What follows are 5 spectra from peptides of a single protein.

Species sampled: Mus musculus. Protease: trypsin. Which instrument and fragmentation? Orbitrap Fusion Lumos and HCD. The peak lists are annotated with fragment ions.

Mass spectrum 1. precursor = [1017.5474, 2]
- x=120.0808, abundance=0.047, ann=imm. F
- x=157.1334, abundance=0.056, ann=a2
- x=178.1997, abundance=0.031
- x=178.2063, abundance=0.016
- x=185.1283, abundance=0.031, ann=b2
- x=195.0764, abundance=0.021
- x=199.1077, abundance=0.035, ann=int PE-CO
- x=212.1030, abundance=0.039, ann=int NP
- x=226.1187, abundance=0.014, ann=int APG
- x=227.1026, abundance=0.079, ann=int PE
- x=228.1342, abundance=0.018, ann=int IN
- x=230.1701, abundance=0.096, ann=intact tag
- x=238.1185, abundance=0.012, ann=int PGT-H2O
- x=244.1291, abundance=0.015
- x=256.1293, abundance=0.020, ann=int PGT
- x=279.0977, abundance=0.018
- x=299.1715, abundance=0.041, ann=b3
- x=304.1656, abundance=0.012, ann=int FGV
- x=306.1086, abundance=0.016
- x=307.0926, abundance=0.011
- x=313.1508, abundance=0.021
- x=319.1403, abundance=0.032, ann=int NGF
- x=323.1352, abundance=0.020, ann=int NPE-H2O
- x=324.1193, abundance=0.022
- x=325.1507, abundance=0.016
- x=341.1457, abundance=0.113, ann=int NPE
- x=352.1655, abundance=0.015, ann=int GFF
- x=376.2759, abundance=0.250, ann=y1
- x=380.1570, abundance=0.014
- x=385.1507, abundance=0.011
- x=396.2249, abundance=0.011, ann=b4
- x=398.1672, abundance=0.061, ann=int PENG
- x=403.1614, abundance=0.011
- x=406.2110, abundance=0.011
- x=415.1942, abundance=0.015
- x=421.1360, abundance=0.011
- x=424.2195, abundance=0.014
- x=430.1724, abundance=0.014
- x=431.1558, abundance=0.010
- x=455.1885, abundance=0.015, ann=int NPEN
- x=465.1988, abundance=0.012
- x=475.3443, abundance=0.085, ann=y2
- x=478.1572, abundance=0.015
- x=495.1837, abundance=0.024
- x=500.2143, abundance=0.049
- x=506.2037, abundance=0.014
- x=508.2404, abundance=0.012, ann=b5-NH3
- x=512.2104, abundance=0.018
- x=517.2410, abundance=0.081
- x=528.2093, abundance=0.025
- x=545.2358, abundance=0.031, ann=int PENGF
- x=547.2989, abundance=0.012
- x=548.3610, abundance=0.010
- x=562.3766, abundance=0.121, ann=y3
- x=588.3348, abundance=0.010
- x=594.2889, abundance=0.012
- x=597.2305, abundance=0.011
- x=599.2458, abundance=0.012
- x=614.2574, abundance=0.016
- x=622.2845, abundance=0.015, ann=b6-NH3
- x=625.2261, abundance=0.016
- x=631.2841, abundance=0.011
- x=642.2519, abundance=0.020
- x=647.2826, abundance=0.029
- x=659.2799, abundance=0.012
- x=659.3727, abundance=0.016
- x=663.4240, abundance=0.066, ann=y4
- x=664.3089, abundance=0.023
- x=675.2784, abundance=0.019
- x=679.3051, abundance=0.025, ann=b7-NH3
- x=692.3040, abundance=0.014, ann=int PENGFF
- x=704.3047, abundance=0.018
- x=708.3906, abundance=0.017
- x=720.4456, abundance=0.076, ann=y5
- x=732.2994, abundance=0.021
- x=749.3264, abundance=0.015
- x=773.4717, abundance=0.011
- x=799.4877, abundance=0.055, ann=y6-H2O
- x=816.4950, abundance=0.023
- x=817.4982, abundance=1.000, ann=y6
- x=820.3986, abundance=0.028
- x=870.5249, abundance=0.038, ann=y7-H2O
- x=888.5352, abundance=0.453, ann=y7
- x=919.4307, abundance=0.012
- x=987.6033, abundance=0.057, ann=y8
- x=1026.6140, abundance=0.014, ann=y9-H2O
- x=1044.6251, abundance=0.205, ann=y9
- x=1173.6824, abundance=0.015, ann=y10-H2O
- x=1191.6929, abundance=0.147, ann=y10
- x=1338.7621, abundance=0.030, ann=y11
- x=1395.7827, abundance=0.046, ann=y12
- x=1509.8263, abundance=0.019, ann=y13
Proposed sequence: AINPENGFFGVAPGTSVK[TMT6plex]
Chance of being right: 0.99

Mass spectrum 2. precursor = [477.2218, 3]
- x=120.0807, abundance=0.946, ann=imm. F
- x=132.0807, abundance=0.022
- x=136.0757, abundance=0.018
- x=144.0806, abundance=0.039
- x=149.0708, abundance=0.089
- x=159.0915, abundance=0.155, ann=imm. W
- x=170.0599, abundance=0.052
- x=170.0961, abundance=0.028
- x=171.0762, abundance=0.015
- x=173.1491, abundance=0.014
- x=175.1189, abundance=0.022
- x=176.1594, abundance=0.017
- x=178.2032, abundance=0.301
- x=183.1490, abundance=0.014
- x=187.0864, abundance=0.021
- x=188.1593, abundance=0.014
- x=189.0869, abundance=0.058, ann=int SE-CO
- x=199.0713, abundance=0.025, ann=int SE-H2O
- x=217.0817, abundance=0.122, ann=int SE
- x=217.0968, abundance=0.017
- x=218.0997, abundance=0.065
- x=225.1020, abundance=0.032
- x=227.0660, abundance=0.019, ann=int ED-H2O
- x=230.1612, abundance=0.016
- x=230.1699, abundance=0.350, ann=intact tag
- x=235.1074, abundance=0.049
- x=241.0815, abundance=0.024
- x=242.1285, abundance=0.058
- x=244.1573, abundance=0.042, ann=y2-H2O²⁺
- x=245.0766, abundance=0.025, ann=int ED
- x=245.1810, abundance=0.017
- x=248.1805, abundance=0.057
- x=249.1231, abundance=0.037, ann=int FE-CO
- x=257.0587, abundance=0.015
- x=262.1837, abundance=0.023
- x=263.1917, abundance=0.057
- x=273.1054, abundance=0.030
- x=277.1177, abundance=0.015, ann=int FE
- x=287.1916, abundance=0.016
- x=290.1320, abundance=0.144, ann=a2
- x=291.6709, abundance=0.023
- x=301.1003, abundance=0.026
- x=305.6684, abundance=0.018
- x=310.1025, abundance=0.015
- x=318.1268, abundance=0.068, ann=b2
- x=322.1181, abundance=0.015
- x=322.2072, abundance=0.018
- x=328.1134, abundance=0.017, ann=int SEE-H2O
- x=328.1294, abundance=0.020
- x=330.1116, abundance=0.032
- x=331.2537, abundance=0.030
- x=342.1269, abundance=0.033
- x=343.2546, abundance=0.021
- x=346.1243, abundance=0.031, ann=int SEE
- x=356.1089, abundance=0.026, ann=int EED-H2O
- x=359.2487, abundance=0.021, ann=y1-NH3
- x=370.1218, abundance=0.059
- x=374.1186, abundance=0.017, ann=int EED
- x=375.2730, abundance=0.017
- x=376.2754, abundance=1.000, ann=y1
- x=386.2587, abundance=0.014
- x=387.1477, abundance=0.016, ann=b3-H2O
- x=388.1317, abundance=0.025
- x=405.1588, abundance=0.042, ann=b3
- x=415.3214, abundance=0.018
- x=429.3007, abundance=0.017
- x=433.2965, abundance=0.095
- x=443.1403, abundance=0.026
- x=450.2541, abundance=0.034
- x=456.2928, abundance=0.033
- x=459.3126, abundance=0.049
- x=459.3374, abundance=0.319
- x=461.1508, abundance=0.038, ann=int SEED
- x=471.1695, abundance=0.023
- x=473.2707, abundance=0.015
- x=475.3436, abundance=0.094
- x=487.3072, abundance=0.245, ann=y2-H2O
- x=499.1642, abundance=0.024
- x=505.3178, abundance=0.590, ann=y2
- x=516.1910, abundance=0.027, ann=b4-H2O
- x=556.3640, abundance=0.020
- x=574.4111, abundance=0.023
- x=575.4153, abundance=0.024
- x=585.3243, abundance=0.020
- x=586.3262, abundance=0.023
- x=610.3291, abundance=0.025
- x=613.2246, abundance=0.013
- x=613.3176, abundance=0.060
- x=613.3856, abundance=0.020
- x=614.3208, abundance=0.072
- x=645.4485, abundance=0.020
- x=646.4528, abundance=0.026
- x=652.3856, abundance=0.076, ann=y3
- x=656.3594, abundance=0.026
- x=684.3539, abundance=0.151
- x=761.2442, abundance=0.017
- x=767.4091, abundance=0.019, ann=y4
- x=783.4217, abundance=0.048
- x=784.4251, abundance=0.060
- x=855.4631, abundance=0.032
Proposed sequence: WMSEEDFEK[TMT6plex]
Chance of being right: 0.99

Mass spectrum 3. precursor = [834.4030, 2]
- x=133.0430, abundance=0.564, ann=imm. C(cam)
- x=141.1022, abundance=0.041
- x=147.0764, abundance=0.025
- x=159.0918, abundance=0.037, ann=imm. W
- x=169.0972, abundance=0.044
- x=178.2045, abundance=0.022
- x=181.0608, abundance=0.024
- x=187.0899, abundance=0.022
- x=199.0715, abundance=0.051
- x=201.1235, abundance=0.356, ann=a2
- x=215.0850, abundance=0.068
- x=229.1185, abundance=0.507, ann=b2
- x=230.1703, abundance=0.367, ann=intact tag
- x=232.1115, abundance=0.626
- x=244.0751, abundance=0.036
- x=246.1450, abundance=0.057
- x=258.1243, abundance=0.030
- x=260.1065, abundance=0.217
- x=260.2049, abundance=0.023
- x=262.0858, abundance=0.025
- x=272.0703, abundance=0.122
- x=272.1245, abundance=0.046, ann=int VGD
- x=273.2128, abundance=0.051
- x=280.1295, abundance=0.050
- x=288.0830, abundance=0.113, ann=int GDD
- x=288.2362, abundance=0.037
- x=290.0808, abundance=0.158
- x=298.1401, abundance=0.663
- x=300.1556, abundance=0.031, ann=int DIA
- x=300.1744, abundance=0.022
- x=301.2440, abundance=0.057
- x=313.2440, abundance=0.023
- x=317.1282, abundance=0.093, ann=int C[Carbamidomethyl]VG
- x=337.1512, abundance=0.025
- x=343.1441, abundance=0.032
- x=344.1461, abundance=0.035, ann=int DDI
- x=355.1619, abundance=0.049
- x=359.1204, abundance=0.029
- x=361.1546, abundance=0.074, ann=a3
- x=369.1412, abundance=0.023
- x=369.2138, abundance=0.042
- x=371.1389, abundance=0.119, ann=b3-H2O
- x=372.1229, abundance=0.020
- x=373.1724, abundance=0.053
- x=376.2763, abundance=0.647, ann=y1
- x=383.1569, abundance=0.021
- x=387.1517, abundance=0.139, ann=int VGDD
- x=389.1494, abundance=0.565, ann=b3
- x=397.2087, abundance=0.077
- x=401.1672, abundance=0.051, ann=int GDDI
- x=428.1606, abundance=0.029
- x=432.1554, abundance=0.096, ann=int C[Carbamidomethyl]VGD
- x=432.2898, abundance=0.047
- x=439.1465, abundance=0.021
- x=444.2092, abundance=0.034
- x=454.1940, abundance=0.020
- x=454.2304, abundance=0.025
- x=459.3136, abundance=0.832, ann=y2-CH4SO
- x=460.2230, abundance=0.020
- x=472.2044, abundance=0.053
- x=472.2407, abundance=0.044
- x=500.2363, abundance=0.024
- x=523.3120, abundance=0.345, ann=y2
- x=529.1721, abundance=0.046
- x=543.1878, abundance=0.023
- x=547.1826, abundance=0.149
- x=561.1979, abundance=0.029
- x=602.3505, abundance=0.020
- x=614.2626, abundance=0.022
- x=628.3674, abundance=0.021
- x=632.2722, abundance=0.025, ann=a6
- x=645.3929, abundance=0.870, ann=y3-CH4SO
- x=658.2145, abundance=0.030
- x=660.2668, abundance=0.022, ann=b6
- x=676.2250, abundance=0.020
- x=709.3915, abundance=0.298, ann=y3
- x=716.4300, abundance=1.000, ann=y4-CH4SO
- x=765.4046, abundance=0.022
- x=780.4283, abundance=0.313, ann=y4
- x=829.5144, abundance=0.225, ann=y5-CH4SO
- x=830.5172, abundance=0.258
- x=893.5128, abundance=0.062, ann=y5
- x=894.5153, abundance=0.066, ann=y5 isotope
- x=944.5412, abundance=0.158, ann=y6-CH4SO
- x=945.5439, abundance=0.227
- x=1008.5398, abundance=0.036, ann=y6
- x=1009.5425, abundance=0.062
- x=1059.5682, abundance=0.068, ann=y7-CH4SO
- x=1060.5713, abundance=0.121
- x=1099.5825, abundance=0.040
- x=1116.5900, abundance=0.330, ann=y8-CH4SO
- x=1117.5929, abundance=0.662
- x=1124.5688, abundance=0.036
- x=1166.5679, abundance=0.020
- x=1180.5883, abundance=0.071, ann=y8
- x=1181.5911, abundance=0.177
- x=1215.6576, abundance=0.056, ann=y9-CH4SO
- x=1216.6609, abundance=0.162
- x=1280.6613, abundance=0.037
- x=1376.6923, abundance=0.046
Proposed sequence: VEC[Carbamidomethyl]VGDDIAWM[Oxidation]K[TMT6plex]
Chance of being right: 0.99

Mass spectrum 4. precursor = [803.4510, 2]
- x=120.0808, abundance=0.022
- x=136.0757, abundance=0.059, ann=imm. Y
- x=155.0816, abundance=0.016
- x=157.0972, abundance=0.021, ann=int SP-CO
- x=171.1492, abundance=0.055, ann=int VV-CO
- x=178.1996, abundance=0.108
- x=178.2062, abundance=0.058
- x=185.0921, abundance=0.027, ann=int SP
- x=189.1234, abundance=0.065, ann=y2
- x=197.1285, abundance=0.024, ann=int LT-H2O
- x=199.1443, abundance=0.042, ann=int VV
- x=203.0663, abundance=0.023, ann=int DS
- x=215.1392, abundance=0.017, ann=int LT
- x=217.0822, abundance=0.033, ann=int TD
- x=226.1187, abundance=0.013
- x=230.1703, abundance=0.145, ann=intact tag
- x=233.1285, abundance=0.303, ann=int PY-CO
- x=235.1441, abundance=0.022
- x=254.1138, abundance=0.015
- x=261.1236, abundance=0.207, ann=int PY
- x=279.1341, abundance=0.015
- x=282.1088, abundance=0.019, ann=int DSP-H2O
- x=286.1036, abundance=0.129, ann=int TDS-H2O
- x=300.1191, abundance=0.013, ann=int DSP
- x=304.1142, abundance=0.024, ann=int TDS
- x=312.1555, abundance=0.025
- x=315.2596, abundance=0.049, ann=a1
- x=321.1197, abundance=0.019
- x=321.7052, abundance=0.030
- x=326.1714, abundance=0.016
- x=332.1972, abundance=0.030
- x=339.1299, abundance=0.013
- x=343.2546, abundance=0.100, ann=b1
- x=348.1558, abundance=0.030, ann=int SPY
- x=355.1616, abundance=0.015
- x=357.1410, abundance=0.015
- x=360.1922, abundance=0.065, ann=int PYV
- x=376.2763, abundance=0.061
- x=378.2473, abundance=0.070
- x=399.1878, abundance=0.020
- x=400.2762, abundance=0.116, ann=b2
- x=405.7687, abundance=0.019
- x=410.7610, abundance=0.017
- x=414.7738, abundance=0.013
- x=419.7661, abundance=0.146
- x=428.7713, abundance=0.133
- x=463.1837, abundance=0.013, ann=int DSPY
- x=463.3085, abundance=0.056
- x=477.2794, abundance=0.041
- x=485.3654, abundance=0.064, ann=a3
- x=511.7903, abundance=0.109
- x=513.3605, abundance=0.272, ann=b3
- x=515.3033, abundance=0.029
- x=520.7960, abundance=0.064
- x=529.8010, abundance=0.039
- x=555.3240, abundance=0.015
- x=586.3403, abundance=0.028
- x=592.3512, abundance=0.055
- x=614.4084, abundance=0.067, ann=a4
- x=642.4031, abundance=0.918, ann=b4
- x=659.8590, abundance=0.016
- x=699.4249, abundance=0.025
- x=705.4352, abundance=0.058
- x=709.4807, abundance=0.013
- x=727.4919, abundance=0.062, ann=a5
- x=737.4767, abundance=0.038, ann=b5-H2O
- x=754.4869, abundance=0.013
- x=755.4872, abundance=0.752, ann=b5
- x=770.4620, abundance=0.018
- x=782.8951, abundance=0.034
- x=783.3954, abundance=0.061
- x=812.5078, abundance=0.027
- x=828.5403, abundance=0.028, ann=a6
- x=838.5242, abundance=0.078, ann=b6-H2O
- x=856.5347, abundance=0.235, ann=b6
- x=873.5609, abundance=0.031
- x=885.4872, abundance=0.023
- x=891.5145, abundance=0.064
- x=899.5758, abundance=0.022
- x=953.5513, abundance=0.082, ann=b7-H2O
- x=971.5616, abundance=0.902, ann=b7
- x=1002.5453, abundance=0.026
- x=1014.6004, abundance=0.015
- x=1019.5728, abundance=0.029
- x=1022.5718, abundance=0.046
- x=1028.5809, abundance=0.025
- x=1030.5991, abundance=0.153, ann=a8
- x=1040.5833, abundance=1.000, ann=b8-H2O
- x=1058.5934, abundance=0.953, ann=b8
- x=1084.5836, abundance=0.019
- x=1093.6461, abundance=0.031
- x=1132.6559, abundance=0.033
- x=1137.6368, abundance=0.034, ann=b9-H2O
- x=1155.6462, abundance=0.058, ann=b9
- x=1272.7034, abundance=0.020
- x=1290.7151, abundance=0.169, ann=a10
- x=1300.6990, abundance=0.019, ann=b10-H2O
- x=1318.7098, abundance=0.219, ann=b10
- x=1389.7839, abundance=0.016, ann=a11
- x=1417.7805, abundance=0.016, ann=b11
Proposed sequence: [TMT6plex]-IGIELTDSPYVVA
Chance of being right: 0.99

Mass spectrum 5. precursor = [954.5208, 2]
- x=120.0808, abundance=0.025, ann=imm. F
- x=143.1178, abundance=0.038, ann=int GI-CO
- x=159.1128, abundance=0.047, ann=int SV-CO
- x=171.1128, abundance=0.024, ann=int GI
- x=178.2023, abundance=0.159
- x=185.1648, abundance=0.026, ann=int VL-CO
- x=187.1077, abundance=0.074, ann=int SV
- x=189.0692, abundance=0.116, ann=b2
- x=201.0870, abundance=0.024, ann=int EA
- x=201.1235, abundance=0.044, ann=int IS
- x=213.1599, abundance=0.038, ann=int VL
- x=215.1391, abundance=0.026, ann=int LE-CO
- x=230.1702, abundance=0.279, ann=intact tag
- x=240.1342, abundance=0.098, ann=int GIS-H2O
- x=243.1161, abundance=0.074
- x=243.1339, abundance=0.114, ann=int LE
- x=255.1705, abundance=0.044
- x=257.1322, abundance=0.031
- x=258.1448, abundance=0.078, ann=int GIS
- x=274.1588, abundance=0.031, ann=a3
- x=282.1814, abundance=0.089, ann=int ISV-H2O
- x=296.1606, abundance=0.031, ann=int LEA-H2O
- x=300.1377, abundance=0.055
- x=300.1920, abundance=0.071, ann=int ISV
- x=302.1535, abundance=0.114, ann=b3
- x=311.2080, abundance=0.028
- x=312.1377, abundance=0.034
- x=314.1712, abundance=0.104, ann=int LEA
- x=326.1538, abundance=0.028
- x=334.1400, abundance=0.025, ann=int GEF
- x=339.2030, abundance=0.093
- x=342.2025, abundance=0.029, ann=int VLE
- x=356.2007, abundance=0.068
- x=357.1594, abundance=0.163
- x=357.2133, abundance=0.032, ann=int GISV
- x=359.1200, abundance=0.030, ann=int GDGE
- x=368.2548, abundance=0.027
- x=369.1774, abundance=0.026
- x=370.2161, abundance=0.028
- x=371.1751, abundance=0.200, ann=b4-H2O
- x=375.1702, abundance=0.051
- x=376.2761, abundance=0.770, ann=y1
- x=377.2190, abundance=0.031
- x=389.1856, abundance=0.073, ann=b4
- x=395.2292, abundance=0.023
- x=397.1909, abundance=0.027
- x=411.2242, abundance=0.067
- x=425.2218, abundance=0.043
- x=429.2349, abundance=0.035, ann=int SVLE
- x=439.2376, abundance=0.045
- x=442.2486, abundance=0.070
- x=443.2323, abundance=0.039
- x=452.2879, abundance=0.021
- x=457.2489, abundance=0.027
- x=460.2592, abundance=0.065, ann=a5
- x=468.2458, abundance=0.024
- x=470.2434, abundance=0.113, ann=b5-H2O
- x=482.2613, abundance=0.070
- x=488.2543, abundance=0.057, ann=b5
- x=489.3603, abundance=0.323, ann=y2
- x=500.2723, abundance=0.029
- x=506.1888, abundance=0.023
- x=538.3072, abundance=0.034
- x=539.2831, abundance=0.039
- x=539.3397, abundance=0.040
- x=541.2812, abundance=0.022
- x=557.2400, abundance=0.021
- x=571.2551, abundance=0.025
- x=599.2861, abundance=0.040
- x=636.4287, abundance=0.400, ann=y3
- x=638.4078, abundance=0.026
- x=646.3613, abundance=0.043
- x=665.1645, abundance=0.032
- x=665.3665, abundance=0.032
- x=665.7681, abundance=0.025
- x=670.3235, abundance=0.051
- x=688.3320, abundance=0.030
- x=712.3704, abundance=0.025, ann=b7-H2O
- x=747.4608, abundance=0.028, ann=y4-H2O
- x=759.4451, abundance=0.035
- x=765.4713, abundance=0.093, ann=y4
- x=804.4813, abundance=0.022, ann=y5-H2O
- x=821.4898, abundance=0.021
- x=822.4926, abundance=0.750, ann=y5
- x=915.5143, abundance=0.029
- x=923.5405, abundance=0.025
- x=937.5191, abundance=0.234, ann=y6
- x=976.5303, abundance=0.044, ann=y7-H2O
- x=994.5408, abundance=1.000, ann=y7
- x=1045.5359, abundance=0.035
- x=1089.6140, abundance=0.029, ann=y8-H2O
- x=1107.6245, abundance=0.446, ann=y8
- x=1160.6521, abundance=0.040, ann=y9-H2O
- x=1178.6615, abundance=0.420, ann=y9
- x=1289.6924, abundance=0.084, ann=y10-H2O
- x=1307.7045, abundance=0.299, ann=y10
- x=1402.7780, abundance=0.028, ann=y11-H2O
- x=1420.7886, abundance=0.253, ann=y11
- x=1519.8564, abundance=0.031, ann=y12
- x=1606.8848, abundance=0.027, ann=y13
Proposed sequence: MGISVLEALGDGEFIK[TMT6plex]
Chance of being right: 0.99

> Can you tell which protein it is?
Phosphoenolpyruvate carboxykinase, cytosolic [GTP] (Pck1, Q9Z2V4).

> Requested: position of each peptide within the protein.
WMSEEDFEK (116-124), IGIELTDSPYVVA (156-168), MGISVLEALGDGEFIK (176-191), VECVGDDIAWMK (305-316), AINPENGFFGVAPGTSVK (325-342).

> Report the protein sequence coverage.
Of 622 residues, they cover 68 (11%).